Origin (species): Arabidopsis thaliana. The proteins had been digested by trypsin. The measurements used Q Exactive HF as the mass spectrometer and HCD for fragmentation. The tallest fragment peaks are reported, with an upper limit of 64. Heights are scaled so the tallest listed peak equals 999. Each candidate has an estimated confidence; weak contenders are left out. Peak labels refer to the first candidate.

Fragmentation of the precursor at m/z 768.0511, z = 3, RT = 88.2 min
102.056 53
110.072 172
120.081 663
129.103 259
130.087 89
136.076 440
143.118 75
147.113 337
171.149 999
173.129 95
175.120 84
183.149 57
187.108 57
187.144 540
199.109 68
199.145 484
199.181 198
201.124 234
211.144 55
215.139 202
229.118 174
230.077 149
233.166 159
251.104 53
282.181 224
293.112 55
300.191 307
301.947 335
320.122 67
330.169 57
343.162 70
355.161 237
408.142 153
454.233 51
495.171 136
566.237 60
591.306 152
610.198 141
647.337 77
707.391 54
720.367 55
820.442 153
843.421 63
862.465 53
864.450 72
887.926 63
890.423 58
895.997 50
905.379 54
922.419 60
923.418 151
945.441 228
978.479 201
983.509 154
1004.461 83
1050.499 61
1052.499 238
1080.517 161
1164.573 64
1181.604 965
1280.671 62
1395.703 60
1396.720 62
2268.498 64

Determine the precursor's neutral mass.
Neutral mass = 3 × (m/z − 1.00728) = 2301.131 Da.

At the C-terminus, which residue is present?
K, that is, lysine.

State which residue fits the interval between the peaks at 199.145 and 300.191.
The residue mass of threonine (T) is 101.048, which matches the gap of 101.046.

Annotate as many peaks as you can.
147.113 y1
820.442 y7
983.509 y8
1181.604 y10
591.306 y10++
1280.671 y11
1395.703 y12
887.926 y15++
945.441 y16++
1052.499 y18++
199.145 b2
300.191 b3
129.103 y1-H2O
130.087 y1-NH3
1164.573 y10-NH3
282.181 b3-H2O
1004.461 b9-H2O
171.149 a2
173.129 int. VT-CO
187.144 int. TI-CO
199.109 int. PT
201.124 int. VT
215.139 int. TI
229.118 int. ID
251.104 int. SY
293.112 int. YE
330.169 int. TID
408.142 int. YED
495.171 int. DSYE
102.056 Imm-E
136.076 Imm-Y

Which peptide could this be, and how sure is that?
{"VVTIDSYEDVPTYSEESLKK": "very high"}

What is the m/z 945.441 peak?
The identity of the m/z 945.441 peak is y16++: the last 16 residues (DSYEDVPTYSEESLKK), charge 2+.

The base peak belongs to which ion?
m/z: 171.149 | Ion: a2 | Description: the first 2 residues (VV), charge 1+, minus CO

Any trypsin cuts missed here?
After K19; 1 in total.

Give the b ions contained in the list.
b2 and b3.